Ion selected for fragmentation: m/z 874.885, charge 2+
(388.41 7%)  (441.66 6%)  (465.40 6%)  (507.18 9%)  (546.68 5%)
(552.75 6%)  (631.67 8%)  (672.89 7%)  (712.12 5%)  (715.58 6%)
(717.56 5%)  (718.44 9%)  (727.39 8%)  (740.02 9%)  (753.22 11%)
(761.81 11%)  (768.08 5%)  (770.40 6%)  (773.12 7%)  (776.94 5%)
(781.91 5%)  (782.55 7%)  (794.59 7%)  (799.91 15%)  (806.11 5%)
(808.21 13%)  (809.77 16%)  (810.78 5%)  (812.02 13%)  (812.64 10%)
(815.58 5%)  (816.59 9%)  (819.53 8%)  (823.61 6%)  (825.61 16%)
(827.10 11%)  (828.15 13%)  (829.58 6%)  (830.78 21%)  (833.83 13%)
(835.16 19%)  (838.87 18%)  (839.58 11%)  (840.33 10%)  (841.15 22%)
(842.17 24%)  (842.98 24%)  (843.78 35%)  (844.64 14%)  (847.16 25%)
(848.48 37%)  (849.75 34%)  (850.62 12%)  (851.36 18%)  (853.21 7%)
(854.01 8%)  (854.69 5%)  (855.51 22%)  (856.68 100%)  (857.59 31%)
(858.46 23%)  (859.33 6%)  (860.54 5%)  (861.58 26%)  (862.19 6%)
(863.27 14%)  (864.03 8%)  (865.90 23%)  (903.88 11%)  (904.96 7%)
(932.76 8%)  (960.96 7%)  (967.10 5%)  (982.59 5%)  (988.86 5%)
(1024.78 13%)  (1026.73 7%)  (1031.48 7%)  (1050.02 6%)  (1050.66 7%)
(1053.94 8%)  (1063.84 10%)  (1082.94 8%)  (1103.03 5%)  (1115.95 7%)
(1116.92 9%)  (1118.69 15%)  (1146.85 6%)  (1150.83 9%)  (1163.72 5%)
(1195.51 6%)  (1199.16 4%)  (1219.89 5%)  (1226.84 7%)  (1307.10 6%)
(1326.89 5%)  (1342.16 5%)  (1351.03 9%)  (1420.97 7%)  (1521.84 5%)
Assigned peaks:
816.59 → y(6)
1031.48 → y(8)
1118.69 → y(9)
718.44 → b(7)
1163.72 → b(11)
865.90 → p-18^2
Peptide: LNTNSTSQSTEYEM(+15.99)K
Reliability: 90%
Other possibilities: none found
Modified residues: oxidation on M14; Calculated mass: 1747.7571 Da; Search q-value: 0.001; Measured neutral mass: 1747.755 Da

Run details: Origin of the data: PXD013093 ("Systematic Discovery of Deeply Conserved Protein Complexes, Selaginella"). The sample was obtained from Selaginella moellendorffii. Sample conditions: run type: fraction series; material: green tissue; extract: native protein extract, size exclusion chromatography; fraction: SEC fraction 12. The peptides result from digestion with trypsin. The mass spectrometer was Orbitrap Fusion Lumos. The fragment scans are low resolution (about ±0.5 m/z).